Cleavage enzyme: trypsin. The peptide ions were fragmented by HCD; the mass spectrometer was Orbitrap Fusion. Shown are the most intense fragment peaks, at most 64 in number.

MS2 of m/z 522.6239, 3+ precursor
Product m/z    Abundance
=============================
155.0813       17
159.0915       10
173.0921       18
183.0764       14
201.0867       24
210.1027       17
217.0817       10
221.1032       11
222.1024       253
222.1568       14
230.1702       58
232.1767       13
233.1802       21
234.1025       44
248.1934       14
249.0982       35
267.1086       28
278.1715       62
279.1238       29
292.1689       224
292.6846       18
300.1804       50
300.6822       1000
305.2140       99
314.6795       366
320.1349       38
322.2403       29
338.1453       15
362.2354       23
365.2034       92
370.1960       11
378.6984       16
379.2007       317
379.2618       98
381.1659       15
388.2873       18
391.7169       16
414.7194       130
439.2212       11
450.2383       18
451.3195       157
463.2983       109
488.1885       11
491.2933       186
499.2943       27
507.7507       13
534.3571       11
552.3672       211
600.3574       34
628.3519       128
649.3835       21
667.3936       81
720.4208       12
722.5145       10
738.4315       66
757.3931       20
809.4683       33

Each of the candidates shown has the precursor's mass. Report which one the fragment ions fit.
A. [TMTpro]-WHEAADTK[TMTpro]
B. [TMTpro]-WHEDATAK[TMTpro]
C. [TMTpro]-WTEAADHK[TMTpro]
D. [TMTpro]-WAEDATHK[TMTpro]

A fits best.

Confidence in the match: 0.99
Peak identities:
  314.6795 b2^2
  379.2007 b3^2
  552.3672 y2
  491.2933 b1
  451.3195 y1
  414.7194 b4^2
  628.3519 b2
  463.2983 a1
  305.2140 whole tag
  667.3936 y3
  738.4315 y4
  320.1349 internal HEA-H2O
  249.0982 internal HE-H2O
  600.3574 a2
  809.4683 y5
  267.1086 internal HE
  201.0867 internal EA
  649.3835 y3-H2O
  757.3931 b3
  450.2383 b5^2
  173.0921 internal EA-CO
  338.1453 internal HEA
  183.0764 internal EA-H2O
  507.7507 b6^2
  720.4208 y4-H2O
  370.1960 b3-H2O^2
  534.3571 y2-H2O
  217.0817 internal DT
  159.0915 imm(W)